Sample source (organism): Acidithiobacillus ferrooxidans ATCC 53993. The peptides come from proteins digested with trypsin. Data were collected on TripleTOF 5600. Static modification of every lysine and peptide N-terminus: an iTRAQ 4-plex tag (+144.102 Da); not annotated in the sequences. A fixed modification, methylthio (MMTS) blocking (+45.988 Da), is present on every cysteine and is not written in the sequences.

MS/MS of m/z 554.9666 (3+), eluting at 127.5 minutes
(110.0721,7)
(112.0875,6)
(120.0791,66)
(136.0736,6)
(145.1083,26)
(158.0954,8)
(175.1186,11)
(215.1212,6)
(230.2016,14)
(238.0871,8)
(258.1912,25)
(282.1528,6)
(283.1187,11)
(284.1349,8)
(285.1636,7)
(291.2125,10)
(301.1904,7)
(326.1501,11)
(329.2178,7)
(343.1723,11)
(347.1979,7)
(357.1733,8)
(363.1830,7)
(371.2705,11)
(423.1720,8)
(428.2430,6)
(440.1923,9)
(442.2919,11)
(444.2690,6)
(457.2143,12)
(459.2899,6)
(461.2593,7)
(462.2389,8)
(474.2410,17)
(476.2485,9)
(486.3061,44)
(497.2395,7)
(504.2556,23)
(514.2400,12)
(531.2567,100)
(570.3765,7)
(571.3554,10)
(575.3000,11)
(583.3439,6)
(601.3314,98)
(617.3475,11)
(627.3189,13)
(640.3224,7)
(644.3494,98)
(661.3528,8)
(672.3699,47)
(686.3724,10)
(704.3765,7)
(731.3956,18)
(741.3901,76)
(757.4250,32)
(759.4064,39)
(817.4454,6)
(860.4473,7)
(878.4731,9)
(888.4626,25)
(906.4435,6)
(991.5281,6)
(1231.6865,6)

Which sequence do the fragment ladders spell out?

From precursor m/z 554.9666 and charge 3+, the neutral mass comes to 1661.878 Da.

From a start of water plus a proton (19.018), the y ions read from the C-terminal end:
y1 175.1186: +156.1008 = R
y 474.2410: +299.1224 = a stretch that the mass alone does not identify
y 531.2567: +57.0157 = G
y 644.3494: +113.0927 = L/I
y 757.4250: +113.0756 = L/I
y 991.5281: +234.1031 = maybe A + Y, or F + S, or H + P; order not shown
Difference between MH+ and the last y ion: 671.36 = a stretch that the mass alone does not identify

b series, N-terminal residue first, counted from a proton (1.007):
b1 258.1912: +257.1839 = L/I with the terminal +144.10
b2 371.2705: +113.0793 = L/I
b3 486.3061: +115.0356 = D
b4 601.3314: +115.0253 = D
b5 672.3699: +71.0385 = A
b6 759.4064: +87.0365 = S

Joining the ladders at b 759.4064 and y 757.4250: 147.06 = F

These steps get as far as LLDDASFLLG<299.1224>R, leaving the gaps open. Mass does not tell L from I, so L stands for either.

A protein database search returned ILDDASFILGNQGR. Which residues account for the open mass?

The gap of 299.1224 is NQG, calculated 299.123.
Peptide mass: 1661.886 Da (calculated).

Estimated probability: 99%
Identified fragments: 175.12 is y1 +R, 474.24 is y4 +NQG, 531.26 is y5 +G, 644.35 is y6 +L, 757.43 is y7 +I, 991.53 is y9 +SF, 258.19 is b1 +I, 371.27 is b2 +L, 486.31 is b3 +D, 601.33 is b4 +D, 672.37 is b5 +A, 759.41 is b6 +S, 158.10 is y1-NH3, 343.17 is y3-NH3, 457.21 is y4-NH3, 514.24 is y5-NH3, 627.32 is y6-NH3, 741.39 is b6-H2O, 888.46 is b7-H2O, 230.20 is a1, 112.09 is imm(R-NH3), 120.08 is imm(F), 145.11 is intact tag